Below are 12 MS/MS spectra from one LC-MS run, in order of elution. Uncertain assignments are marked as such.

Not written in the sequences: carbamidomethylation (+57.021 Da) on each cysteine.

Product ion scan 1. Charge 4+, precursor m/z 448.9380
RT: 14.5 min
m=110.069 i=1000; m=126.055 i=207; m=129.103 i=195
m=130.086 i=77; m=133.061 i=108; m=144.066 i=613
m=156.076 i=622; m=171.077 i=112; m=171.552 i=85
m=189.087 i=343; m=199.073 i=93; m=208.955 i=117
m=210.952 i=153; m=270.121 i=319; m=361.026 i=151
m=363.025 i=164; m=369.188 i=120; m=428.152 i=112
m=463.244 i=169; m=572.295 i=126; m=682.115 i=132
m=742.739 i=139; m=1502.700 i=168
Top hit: YSDGNSYEGEWKDDK, probability 60%
Measured neutral mass: 1791.723 Da
Peak identities:
m=110.069 i=1000 (?); m=126.055 i=207 (?); m=129.103 i=195 (y1-H2O)
m=130.086 i=77 (y1-NH3); m=133.061 i=108 (?); m=144.066 i=613 (?)
m=156.076 i=622 (?); m=171.077 i=112 (?); m=171.552 i=85 (?)
m=189.087 i=343 (y3(2+)); m=199.073 i=93 (?); m=208.955 i=117 (?)
m=210.952 i=153 (?); m=270.121 i=319 (?); m=361.026 i=151 (?)
m=363.025 i=164 (?); m=369.188 i=120 (?); m=428.152 i=112 (?)
m=463.244 i=169 (?); m=572.295 i=126 (?); m=682.115 i=132 (?)
m=742.739 i=139 (?); m=1502.700 i=168 (?)

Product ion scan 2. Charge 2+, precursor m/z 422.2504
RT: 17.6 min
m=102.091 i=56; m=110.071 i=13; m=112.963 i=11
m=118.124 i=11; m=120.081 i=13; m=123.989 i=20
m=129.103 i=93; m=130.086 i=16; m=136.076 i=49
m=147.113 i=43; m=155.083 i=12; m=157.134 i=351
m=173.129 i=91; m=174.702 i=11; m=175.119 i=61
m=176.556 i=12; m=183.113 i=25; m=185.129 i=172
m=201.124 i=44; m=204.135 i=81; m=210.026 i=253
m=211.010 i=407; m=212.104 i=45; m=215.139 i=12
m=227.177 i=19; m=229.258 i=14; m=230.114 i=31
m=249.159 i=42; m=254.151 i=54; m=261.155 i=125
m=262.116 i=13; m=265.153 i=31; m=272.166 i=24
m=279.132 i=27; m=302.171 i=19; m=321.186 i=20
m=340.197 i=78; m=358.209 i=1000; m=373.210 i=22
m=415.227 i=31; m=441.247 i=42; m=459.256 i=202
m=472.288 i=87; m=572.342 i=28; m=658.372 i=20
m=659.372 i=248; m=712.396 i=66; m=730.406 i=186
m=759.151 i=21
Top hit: IASITPGGK, probability 99%
Modifications: none; Bond coverage: 8 of 8; Protein match: CBS domain containing protein (ACA1_147740, L8GJM0); Location: 262-270; Measured neutral mass: 842.486 Da
Peak identities:
m=102.091 i=56 (?); m=110.071 i=13 (?); m=112.963 i=11 (?)
m=118.124 i=11 (?); m=120.081 i=13 (?); m=123.989 i=20 (?)
m=129.103 i=93 (y1-H2O); m=130.086 i=16 (y1-NH3); m=136.076 i=49 (?)
m=147.113 i=43 (y1); m=155.083 i=12 (internal PG); m=157.134 i=351 (a2)
m=173.129 i=91 (internal SI-CO); m=174.702 i=11 (?); m=175.119 i=61 (?)
m=176.556 i=12 (?); m=183.113 i=25 (internal SI-H2O); m=185.129 i=172 (b2)
m=201.124 i=44 (internal SI); m=204.135 i=81 (y2); m=210.026 i=253 (?)
m=211.010 i=407 (?); m=212.104 i=45 (internal PGG); m=215.139 i=12 (internal IT)
m=227.177 i=19 (?); m=229.258 i=14 (?); m=230.114 i=31 (?)
m=249.159 i=42 (?); m=254.151 i=54 (b3-H2O); m=261.155 i=125 (y3)
m=262.116 i=13 (?); m=265.153 i=31 (?); m=272.166 i=24 (?)
m=279.132 i=27 (?); m=302.171 i=19 (internal SIT); m=321.186 i=20 (y7-H2O(2+))
m=340.197 i=78 (y4-H2O); m=358.209 i=1000 (y4); m=373.210 i=22 (internal ASIT)
m=415.227 i=31 (?); m=441.247 i=42 (y5-H2O); m=459.256 i=202 (y5)
m=472.288 i=87 (?); m=572.342 i=28 (y6); m=658.372 i=20 (?)
m=659.372 i=248 (y7); m=712.396 i=66 (y8-H2O); m=730.406 i=186 (y8)
m=759.151 i=21 (?)

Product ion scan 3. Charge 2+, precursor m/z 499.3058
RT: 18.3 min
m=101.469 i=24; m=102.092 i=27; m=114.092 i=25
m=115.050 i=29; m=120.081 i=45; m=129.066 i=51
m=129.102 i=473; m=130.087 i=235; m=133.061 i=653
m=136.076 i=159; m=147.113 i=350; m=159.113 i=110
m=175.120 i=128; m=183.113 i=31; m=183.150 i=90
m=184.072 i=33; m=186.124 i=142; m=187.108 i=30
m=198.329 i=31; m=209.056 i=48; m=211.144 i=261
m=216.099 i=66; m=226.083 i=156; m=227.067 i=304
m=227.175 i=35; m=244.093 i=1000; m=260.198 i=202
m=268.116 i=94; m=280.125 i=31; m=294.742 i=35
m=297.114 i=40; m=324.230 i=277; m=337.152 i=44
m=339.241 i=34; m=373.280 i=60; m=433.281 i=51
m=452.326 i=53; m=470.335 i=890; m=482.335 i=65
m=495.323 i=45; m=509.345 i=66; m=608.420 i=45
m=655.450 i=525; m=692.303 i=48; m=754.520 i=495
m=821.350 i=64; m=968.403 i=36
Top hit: DQVGKPLLK, probability 95%
Modifications: none; Bond coverage: 6 of 8; Protein match: Eukaryotic translation elongation factor 2, putative (ACA1_220140, L8GT20); Location: 311-319; Measured neutral mass: 996.597 Da
Peak identities:
m=101.469 i=24 (?); m=102.092 i=27 (?); m=114.092 i=25 (?)
m=115.050 i=29 (?); m=120.081 i=45 (?); m=129.066 i=51 (?)
m=129.102 i=473 (y1-H2O); m=130.087 i=235 (y1-NH3); m=133.061 i=653 (?)
m=136.076 i=159 (?); m=147.113 i=350 (y1); m=159.113 i=110 (?)
m=175.120 i=128 (?); m=183.113 i=31 (?); m=183.150 i=90 (internal PL-CO)
m=184.072 i=33 (?); m=186.124 i=142 (internal GK); m=187.108 i=30 (?)
m=198.329 i=31 (?); m=209.056 i=48 (?); m=211.144 i=261 (internal PL)
m=216.099 i=66 (a2); m=226.083 i=156 (b2-H2O); m=227.067 i=304 (b2-NH3)
m=227.175 i=35 (internal LL); m=244.093 i=1000 (b2); m=260.198 i=202 (y2)
m=268.116 i=94 (?); m=280.125 i=31 (?); m=294.742 i=35 (?)
m=297.114 i=40 (?); m=324.230 i=277 (internal PLL); m=337.152 i=44 (?)
m=339.241 i=34 (internal KPL); m=373.280 i=60 (y3); m=433.281 i=51 (y8-NH3(2+))
m=452.326 i=53 (y4-H2O); m=470.335 i=890 (y4); m=482.335 i=65 (?)
m=495.323 i=45 (?); m=509.345 i=66 (?); m=608.420 i=45 (?)
m=655.450 i=525 (y6); m=692.303 i=48 (?); m=754.520 i=495 (y7)
m=821.350 i=64 (?); m=968.403 i=36 (?)

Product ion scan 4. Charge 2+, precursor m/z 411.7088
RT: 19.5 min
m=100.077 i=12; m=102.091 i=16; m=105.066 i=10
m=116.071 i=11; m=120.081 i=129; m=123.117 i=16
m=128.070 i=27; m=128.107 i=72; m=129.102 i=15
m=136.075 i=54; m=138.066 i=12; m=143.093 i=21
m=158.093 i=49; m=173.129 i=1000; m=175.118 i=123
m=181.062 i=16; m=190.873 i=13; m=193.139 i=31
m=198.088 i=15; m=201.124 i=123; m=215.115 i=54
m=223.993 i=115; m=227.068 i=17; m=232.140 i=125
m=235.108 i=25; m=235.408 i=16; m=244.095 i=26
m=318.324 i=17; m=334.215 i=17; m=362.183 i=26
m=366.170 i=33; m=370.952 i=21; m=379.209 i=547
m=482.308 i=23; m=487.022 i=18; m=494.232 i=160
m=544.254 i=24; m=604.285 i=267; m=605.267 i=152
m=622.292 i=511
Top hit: SIQDFGR, probability 90%
Modifications: none; Bond coverage: 5 of 6; Protein match: Nucleolar protein 56 (ACA1_180800, L8GDR3); Location: 42-48; Measured neutral mass: 821.403 Da
Peak identities:
m=100.077 i=12 (?); m=102.091 i=16 (?); m=105.066 i=10 (?)
m=116.071 i=11 (?); m=120.081 i=129 (imm(F)); m=123.117 i=16 (?)
m=128.070 i=27 (?); m=128.107 i=72 (?); m=129.102 i=15 (?)
m=136.075 i=54 (?); m=138.066 i=12 (?); m=143.093 i=21 (?)
m=158.093 i=49 (y1-NH3); m=173.129 i=1000 (a2); m=175.118 i=123 (y1)
m=181.062 i=16 (?); m=190.873 i=13 (?); m=193.139 i=31 (?)
m=198.088 i=15 (?); m=201.124 i=123 (b2); m=215.115 i=54 (y2-NH3)
m=223.993 i=115 (?); m=227.068 i=17 (?); m=232.140 i=125 (y2)
m=235.108 i=25 (?); m=235.408 i=16 (?); m=244.095 i=26 (internal QD)
m=318.324 i=17 (?); m=334.215 i=17 (?); m=362.183 i=26 (y3-NH3)
m=366.170 i=33 (?); m=370.952 i=21 (?); m=379.209 i=547 (y3)
m=482.308 i=23 (?); m=487.022 i=18 (?); m=494.232 i=160 (y4)
m=544.254 i=24 (?); m=604.285 i=267 (y5-H2O); m=605.267 i=152 (y5-NH3)
m=622.292 i=511 (y5)

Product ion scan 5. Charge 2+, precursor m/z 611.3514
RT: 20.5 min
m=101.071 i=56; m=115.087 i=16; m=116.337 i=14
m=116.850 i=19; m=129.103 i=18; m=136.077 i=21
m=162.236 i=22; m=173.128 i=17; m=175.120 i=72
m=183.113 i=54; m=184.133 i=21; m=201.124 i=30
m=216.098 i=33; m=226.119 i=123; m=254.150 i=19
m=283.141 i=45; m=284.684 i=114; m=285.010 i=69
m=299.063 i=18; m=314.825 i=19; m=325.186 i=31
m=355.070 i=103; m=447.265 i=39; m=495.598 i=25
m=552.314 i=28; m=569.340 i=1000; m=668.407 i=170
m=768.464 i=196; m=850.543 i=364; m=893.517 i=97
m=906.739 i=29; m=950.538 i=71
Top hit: unassigned
Measured neutral mass: 1220.688 Da

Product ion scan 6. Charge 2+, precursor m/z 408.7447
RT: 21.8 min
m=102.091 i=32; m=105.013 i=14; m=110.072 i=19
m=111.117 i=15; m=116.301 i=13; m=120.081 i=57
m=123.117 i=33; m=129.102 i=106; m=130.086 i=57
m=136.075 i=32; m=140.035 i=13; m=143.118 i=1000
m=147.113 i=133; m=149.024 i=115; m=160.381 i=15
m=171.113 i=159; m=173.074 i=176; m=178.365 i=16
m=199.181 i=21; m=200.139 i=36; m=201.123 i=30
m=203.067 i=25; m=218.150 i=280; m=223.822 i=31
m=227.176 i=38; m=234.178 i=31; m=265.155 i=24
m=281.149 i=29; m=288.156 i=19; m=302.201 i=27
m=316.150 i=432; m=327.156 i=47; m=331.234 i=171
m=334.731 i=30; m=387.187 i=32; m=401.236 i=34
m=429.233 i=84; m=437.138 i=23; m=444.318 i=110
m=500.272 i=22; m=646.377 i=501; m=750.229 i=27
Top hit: AVSDILAK, probability 90%
Modifications: none; Bond coverage: 5 of 7; Protein match: Proteasome 26S subunit, nonATPase, 1, putative (ACA1_128490, L8GVI7); Location: 227-234; Measured neutral mass: 815.475 Da
Peak identities:
m=102.091 i=32 (?); m=105.013 i=14 (?); m=110.072 i=19 (?)
m=111.117 i=15 (?); m=116.301 i=13 (?); m=120.081 i=57 (?)
m=123.117 i=33 (?); m=129.102 i=106 (y1-H2O); m=130.086 i=57 (y1-NH3)
m=136.075 i=32 (?); m=140.035 i=13 (?); m=143.118 i=1000 (a2)
m=147.113 i=133 (y1); m=149.024 i=115 (?); m=160.381 i=15 (?)
m=171.113 i=159 (b2); m=173.074 i=176 (?); m=178.365 i=16 (?)
m=199.181 i=21 (internal IL-CO); m=200.139 i=36 (y2-H2O); m=201.123 i=30 (y2-NH3)
m=203.067 i=25 (internal SD); m=218.150 i=280 (y2); m=223.822 i=31 (?)
m=227.176 i=38 (internal IL); m=234.178 i=31 (?); m=265.155 i=24 (?)
m=281.149 i=29 (?); m=288.156 i=19 (?); m=302.201 i=27 (?)
m=316.150 i=432 (internal SDI); m=327.156 i=47 (?); m=331.234 i=171 (y3)
m=334.731 i=30 (?); m=387.187 i=32 (?); m=401.236 i=34 (?)
m=429.233 i=84 (internal SDIL); m=437.138 i=23 (?); m=444.318 i=110 (y4)
m=500.272 i=22 (?); m=646.377 i=501 (y6); m=750.229 i=27 (?)

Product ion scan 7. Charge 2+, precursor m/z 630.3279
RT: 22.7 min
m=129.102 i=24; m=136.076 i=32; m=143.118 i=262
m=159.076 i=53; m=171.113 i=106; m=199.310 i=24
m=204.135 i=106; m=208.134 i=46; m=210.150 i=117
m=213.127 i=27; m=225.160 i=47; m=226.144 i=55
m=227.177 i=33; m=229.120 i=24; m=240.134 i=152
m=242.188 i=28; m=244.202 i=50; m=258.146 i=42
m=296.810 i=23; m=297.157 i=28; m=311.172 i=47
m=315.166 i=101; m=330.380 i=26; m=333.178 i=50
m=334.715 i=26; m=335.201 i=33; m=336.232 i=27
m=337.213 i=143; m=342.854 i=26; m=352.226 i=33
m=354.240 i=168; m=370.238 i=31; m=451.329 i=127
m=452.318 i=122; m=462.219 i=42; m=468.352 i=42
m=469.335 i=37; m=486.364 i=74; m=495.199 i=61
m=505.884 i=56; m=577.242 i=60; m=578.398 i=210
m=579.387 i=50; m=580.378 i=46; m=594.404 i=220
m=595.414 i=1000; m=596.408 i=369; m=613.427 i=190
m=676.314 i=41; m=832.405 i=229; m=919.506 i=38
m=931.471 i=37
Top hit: GISAVGVVDEEGK, probability 99%
Modifications: none; Bond coverage: 9 of 12; Protein match: CBS domain containing protein (ACA1_067770, L8HEJ6); Location: 197-209; Measured neutral mass: 1258.641 Da
Peak identities:
m=129.102 i=24 (y1-H2O); m=136.076 i=32 (?); m=143.118 i=262 (a2)
m=159.076 i=53 (?); m=171.113 i=106 (b2); m=199.310 i=24 (?)
m=204.135 i=106 (y2); m=208.134 i=46 (?); m=210.150 i=117 (?)
m=213.127 i=27 (?); m=225.160 i=47 (?); m=226.144 i=55 (?)
m=227.177 i=33 (?); m=229.120 i=24 (?); m=240.134 i=152 (b3-H2O)
m=242.188 i=28 (?); m=244.202 i=50 (?); m=258.146 i=42 (b3)
m=296.810 i=23 (?); m=297.157 i=28 (?); m=311.172 i=47 (b4-H2O)
m=315.166 i=101 (y3-H2O); m=330.380 i=26 (?); m=333.178 i=50 (y3)
m=334.715 i=26 (?); m=335.201 i=33 (?); m=336.232 i=27 (?)
m=337.213 i=143 (?); m=342.854 i=26 (?); m=352.226 i=33 (?)
m=354.240 i=168 (?); m=370.238 i=31 (?); m=451.329 i=127 (?)
m=452.318 i=122 (?); m=462.219 i=42 (y4); m=468.352 i=42 (?)
m=469.335 i=37 (?); m=486.364 i=74 (?); m=495.199 i=61 (?)
m=505.884 i=56 (?); m=577.242 i=60 (y5); m=578.398 i=210 (?)
m=579.387 i=50 (?); m=580.378 i=46 (?); m=594.404 i=220 (?)
m=595.414 i=1000 (?); m=596.408 i=369 (?); m=613.427 i=190 (?)
m=676.314 i=41 (y6); m=832.405 i=229 (y8); m=919.506 i=38 (?)
m=931.471 i=37 (y9)

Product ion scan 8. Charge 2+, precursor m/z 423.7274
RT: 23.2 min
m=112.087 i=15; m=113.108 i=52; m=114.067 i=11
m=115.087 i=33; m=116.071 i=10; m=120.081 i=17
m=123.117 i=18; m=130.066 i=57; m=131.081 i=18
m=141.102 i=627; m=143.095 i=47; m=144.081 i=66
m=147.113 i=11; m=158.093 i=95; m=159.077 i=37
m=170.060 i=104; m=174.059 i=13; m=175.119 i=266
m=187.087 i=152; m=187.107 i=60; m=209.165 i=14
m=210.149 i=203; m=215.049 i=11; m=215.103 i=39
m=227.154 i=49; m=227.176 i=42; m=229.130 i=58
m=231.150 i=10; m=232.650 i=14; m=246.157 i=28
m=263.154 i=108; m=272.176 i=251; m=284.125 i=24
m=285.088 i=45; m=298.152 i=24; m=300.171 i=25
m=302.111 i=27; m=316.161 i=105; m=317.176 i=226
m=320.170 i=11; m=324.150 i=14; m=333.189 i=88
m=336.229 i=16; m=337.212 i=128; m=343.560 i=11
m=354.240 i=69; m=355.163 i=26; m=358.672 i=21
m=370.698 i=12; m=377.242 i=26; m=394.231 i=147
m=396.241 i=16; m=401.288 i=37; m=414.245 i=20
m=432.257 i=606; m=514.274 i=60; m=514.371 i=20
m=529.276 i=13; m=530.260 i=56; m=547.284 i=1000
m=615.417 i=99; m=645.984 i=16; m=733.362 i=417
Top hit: LWDVSAR, probability 98%
Modifications: none; Bond coverage: 6 of 6; Protein match: Oxidoreductase, short chain dehydrogenase/reductase superfamily protein (ACA1_387740, L8GE81); Location: 409-415; Measured neutral mass: 845.440 Da
Peak identities:
m=112.087 i=15 (imm(R-NH3)); m=113.108 i=52 (?); m=114.067 i=11 (?)
m=115.087 i=33 (?); m=116.071 i=10 (?); m=120.081 i=17 (?)
m=123.117 i=18 (?); m=130.066 i=57 (?); m=131.081 i=18 (internal SA-CO)
m=141.102 i=627 (?); m=143.095 i=47 (?); m=144.081 i=66 (?)
m=147.113 i=11 (?); m=158.093 i=95 (y1-NH3); m=159.077 i=37 (internal SA)
m=170.060 i=104 (?); m=174.059 i=13 (?); m=175.119 i=266 (y1)
m=187.087 i=152 (?); m=187.107 i=60 (internal VS); m=209.165 i=14 (?)
m=210.149 i=203 (?); m=215.049 i=11 (?); m=215.103 i=39 (internal DV)
m=227.154 i=49 (?); m=227.176 i=42 (?); m=229.130 i=58 (y2-NH3)
m=231.150 i=10 (?); m=232.650 i=14 (?); m=246.157 i=28 (y2)
m=263.154 i=108 (?); m=272.176 i=251 (a2); m=284.125 i=24 (?)
m=285.088 i=45 (?); m=298.152 i=24 (?); m=300.171 i=25 (b2)
m=302.111 i=27 (?); m=316.161 i=105 (y3-NH3); m=317.176 i=226 (?)
m=320.170 i=11 (?); m=324.150 i=14 (?); m=333.189 i=88 (y3)
m=336.229 i=16 (?); m=337.212 i=128 (?); m=343.560 i=11 (?)
m=354.240 i=69 (?); m=355.163 i=26 (?); m=358.672 i=21 (y6-NH3(2+))
m=370.698 i=12 (?); m=377.242 i=26 (?); m=394.231 i=147 (?)
m=396.241 i=16 (?); m=401.288 i=37 (?); m=414.245 i=20 (y4-H2O)
m=432.257 i=606 (y4); m=514.274 i=60 (?); m=514.371 i=20 (?)
m=529.276 i=13 (y5-H2O); m=530.260 i=56 (y5-NH3); m=547.284 i=1000 (y5)
m=615.417 i=99 (?); m=645.984 i=16 (?); m=733.362 i=417 (y6)

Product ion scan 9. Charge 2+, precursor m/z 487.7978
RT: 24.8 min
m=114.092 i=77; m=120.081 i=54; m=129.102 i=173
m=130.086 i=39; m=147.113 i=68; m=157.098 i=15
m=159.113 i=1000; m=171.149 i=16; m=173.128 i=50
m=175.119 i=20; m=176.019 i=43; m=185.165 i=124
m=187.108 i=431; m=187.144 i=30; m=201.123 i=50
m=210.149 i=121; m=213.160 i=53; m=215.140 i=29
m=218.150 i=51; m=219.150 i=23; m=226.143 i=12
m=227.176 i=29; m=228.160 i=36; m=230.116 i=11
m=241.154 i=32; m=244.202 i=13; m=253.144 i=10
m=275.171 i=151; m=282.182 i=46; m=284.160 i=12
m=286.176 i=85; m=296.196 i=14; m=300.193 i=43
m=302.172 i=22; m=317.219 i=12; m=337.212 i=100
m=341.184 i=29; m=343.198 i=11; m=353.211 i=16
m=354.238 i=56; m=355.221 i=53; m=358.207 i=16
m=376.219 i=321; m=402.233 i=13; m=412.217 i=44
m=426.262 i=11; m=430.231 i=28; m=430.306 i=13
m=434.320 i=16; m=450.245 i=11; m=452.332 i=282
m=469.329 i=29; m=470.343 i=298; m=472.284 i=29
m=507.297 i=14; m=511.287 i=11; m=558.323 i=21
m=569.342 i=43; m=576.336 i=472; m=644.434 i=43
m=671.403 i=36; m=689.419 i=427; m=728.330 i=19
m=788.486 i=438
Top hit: SVVLSITGAK, probability 98%
Modifications: none; Bond coverage: 7 of 9; Protein match: Carbohydrate binding domain cbm49 protein (ACA1_061050, L8GWP4); Location: 58-67; Measured neutral mass: 973.581 Da
Peak identities:
m=114.092 i=77 (?); m=120.081 i=54 (?); m=129.102 i=173 (y1-H2O)
m=130.086 i=39 (y1-NH3); m=147.113 i=68 (y1); m=157.098 i=15 (?)
m=159.113 i=1000 (a2); m=171.149 i=16 (?); m=173.128 i=50 (?)
m=175.119 i=20 (?); m=176.019 i=43 (?); m=185.165 i=124 (internal VL-CO)
m=187.108 i=431 (b2); m=187.144 i=30 (internal IT-CO); m=201.123 i=50 (y2-NH3)
m=210.149 i=121 (?); m=213.160 i=53 (internal VL); m=215.140 i=29 (internal IT)
m=218.150 i=51 (y2); m=219.150 i=23 (?); m=226.143 i=12 (?)
m=227.176 i=29 (?); m=228.160 i=36 (?); m=230.116 i=11 (internal TGA)
m=241.154 i=32 (?); m=244.202 i=13 (?); m=253.144 i=10 (?)
m=275.171 i=151 (y3); m=282.182 i=46 (internal VLS-H2O); m=284.160 i=12 (internal SIT-H2O)
m=286.176 i=85 (b3); m=296.196 i=14 (?); m=300.193 i=43 (internal VLS)
m=302.172 i=22 (internal SIT); m=317.219 i=12 (?); m=337.212 i=100 (?)
m=341.184 i=29 (?); m=343.198 i=11 (internal ITGA); m=353.211 i=16 (?)
m=354.238 i=56 (?); m=355.221 i=53 (?); m=358.207 i=16 (y4-H2O)
m=376.219 i=321 (y4); m=402.233 i=13 (?); m=412.217 i=44 (?)
m=426.262 i=11 (?); m=430.231 i=28 (?); m=430.306 i=13 (?)
m=434.320 i=16 (?); m=450.245 i=11 (?); m=452.332 i=282 (?)
m=469.329 i=29 (?); m=470.343 i=298 (?); m=472.284 i=29 (?)
m=507.297 i=14 (?); m=511.287 i=11 (?); m=558.323 i=21 (y6-H2O)
m=569.342 i=43 (?); m=576.336 i=472 (y6); m=644.434 i=43 (?)
m=671.403 i=36 (y7-H2O); m=689.419 i=427 (y7); m=728.330 i=19 (?)
m=788.486 i=438 (y8)

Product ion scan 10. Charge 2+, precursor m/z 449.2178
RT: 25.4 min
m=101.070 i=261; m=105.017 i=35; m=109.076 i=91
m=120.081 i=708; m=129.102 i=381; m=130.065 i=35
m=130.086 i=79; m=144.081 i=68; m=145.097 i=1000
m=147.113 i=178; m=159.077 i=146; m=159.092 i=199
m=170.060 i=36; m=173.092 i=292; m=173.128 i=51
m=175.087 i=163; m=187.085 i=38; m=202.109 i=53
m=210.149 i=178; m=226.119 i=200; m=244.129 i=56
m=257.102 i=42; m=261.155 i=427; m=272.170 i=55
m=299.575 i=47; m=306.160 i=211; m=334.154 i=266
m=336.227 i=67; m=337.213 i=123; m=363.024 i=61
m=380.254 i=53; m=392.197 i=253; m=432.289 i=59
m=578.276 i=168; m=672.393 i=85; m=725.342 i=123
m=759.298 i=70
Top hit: TAFWMNK, probability 90%
Modifications: none; Bond coverage: 5 of 6; Measured neutral mass: 896.421 Da
Peak identities:
m=101.070 i=261 (?); m=105.017 i=35 (?); m=109.076 i=91 (?)
m=120.081 i=708 (imm(F)); m=129.102 i=381 (y1-H2O); m=130.065 i=35 (?)
m=130.086 i=79 (y1-NH3); m=144.081 i=68 (?); m=145.097 i=1000 (a2)
m=147.113 i=178 (y1); m=159.077 i=146 (?); m=159.092 i=199 (imm(W))
m=170.060 i=36 (?); m=173.092 i=292 (b2); m=173.128 i=51 (?)
m=175.087 i=163 (?); m=187.085 i=38 (?); m=202.109 i=53 (?)
m=210.149 i=178 (?); m=226.119 i=200 (?); m=244.129 i=56 (y2-NH3)
m=257.102 i=42 (?); m=261.155 i=427 (y2); m=272.170 i=55 (?)
m=299.575 i=47 (?); m=306.160 i=211 (internal FW-CO); m=334.154 i=266 (internal FW)
m=336.227 i=67 (?); m=337.213 i=123 (?); m=363.024 i=61 (?)
m=380.254 i=53 (?); m=392.197 i=253 (y3); m=432.289 i=59 (?)
m=578.276 i=168 (y4); m=672.393 i=85 (?); m=725.342 i=123 (y5)
m=759.298 i=70 (?)

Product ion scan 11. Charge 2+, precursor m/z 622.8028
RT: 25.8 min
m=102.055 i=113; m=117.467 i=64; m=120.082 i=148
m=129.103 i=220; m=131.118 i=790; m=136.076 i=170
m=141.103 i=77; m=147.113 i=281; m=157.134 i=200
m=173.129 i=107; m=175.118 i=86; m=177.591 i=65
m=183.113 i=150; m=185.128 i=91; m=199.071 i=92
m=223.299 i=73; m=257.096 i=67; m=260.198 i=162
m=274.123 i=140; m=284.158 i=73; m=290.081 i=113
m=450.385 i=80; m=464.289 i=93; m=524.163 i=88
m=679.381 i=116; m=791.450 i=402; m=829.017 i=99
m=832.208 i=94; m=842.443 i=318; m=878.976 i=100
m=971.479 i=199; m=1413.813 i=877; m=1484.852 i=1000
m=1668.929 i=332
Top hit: LCEYTNGFLK, probability 98%
Modifications: only the fixed ones; Bond coverage: 6 of 9; Protein match: Uncharacterized protein (ACA1_255540, L8HCG5); Location: 60-69; Measured neutral mass: 1243.591 Da
Peak identities:
m=102.055 i=113 (imm(E)); m=117.467 i=64 (?); m=120.082 i=148 (imm(F))
m=129.103 i=220 (y1-H2O); m=131.118 i=790 (?); m=136.076 i=170 (imm(Y))
m=141.103 i=77 (?); m=147.113 i=281 (y1); m=157.134 i=200 (?)
m=173.129 i=107 (?); m=175.118 i=86 (?); m=177.591 i=65 (?)
m=183.113 i=150 (?); m=185.128 i=91 (?); m=199.071 i=92 (?)
m=223.299 i=73 (?); m=257.096 i=67 (?); m=260.198 i=162 (y2)
m=274.123 i=140 (b2); m=284.158 i=73 (?); m=290.081 i=113 (?)
m=450.385 i=80 (?); m=464.289 i=93 (y4); m=524.163 i=88 (?)
m=679.381 i=116 (y6); m=791.450 i=402 (?); m=829.017 i=99 (?)
m=832.208 i=94 (?); m=842.443 i=318 (y7); m=878.976 i=100 (?)
m=971.479 i=199 (y8); m=1413.813 i=877 (?); m=1484.852 i=1000 (?)
m=1668.929 i=332 (?)

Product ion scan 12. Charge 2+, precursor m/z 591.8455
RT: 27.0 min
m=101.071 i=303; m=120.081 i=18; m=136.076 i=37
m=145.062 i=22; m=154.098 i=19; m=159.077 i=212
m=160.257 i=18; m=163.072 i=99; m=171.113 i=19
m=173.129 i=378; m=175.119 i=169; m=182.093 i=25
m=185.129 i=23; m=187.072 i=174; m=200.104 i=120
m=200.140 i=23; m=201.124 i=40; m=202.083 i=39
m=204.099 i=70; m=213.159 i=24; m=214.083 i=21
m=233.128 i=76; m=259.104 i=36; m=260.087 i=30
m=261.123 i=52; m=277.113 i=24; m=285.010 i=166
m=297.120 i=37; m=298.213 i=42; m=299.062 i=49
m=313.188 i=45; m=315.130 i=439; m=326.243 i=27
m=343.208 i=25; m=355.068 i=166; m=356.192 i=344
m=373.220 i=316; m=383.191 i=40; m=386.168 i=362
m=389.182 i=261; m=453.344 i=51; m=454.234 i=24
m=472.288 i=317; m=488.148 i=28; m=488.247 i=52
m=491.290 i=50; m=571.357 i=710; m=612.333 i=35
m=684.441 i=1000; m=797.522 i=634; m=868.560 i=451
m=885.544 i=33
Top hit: DAQALIVVPTR, probability 99%
Modifications: none; Bond coverage: 8 of 10; Protein match: RNA helicase (ACA1_054340, L8H7J0); Location: 107-117; Measured neutral mass: 1181.676 Da
Peak identities:
m=101.071 i=303 (imm(Q)); m=120.081 i=18 (?); m=136.076 i=37 (?)
m=145.062 i=22 (?); m=154.098 i=19 (?); m=159.077 i=212 (a2)
m=160.257 i=18 (?); m=163.072 i=99 (?); m=171.113 i=19 (?)
m=173.129 i=378 (?); m=175.119 i=169 (y1); m=182.093 i=25 (?)
m=185.129 i=23 (internal AL); m=187.072 i=174 (b2); m=200.104 i=120 (internal AQ)
m=200.140 i=23 (?); m=201.124 i=40 (?); m=202.083 i=39 (?)
m=204.099 i=70 (?); m=213.159 i=24 (internal IV); m=214.083 i=21 (?)
m=233.128 i=76 (?); m=259.104 i=36 (?); m=260.087 i=30 (?)
m=261.123 i=52 (?); m=277.113 i=24 (?); m=285.010 i=166 (?)
m=297.120 i=37 (b3-H2O); m=298.213 i=42 (internal ALI); m=299.062 i=49 (?)
m=313.188 i=45 (internal QAL); m=315.130 i=439 (b3); m=326.243 i=27 (internal LIV)
m=343.208 i=25 (?); m=355.068 i=166 (?); m=356.192 i=344 (y3-NH3)
m=373.220 i=316 (y3); m=383.191 i=40 (?); m=386.168 i=362 (b4)
m=389.182 i=261 (?); m=453.344 i=51 (?); m=454.234 i=24 (?)
m=472.288 i=317 (y4); m=488.148 i=28 (?); m=488.247 i=52 (?)
m=491.290 i=50 (?); m=571.357 i=710 (y5); m=612.333 i=35 (b6)
m=684.441 i=1000 (y6); m=797.522 i=634 (y7); m=868.560 i=451 (y8)
m=885.544 i=33 (?)

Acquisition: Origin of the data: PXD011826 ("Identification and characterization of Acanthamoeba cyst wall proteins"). The sample is from Acanthamoeba castellanii str. Neff. Proteomic identification of cyst wall proteins of Acanthamoeba castellanii from purified mature cyst walls. Biological replicates were digested in solution or in gel with trypsin or chymotrypsin and analysed by LC-MS/MS to identify lectin families. The sample: strain: Neff; material: purified mature cyst walls. Digested with trypsin.